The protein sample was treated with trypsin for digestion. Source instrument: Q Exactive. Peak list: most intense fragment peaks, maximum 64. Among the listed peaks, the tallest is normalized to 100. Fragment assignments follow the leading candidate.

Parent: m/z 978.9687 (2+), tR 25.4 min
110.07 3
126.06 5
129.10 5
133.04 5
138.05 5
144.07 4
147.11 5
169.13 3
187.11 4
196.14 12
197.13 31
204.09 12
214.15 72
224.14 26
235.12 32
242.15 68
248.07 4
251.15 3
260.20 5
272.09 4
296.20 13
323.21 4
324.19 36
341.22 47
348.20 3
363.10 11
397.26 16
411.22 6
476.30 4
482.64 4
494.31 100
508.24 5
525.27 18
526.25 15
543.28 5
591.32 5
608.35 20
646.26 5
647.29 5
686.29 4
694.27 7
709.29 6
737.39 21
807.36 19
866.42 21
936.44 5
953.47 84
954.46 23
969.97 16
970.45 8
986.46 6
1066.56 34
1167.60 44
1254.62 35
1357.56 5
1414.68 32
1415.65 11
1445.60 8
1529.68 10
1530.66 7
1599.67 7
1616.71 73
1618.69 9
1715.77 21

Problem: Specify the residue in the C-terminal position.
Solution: Residue: lysine (K).

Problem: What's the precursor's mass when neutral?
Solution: Neutral mass: 1955.923 Da; formula: (m/z − 1.00728) × 2.

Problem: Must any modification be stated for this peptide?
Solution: Yes. Reportable: carbamidomethylation on C6.

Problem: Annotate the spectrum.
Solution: {"147.11": "y1 +K", "260.20": "y2 +L", "397.26": "y3 +H", "494.31": "y4 +P", "608.35": "y5 +N", "737.39": "y6 +E", "866.42": "y7 +E", "953.47": "y8 +S", "1066.56": "y9 +I", "1167.60": "y10 +T", "1254.62": "y11 +S", "1414.68": "y12 +C[Carbamidomethyl]", "1529.68": "y13 +D", "1616.71": "y14 +S", "1715.77": "y15 +V", "242.15": "b2 +QL", "341.22": "b3 +V", "543.28": "b5 +SD", "129.10": "y1-H2O", "476.30": "y4-H2O", "591.32": "y5-NH3", "936.44": "y8-NH3", "1599.67": "y14-NH3", "224.14": "b2-H2O", "323.21": "b3-H2O", "324.19": "b3-NH3", "411.22": "b4-NH3", "525.27": "b5-H2O", "526.25": "b5-NH3", "686.29": "b6-NH3", "986.46": "b9-H2O", "1445.60": "b13-H2O", "214.15": "a2", "969.97": "precursor-H2O 2+", "970.45": "precursor-NH3 2+", "187.11": "internal VS", "235.12": "internal PH", "248.07": "internal C[Carbamidomethyl]S", "251.15": "internal HL", "348.20": "internal PHL", "363.10": "internal SDC[Carbamidomethyl]", "110.07": "H immonium", "133.04": "C(cam) immonium"}

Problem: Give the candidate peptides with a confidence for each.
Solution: QLVSDC[Carbamidomethyl]STISEENPHLK
Estimated confidence: almost certain, 99%
Not ruled out: none

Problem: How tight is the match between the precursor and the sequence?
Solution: Theoretical m/z = 978.9702, thus error = -1.5 ppm.

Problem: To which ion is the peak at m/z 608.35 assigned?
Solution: The ion y5 gives the peak at m/z 608.35; it corresponds to the last 5 residues (NPHLK), charge 1+.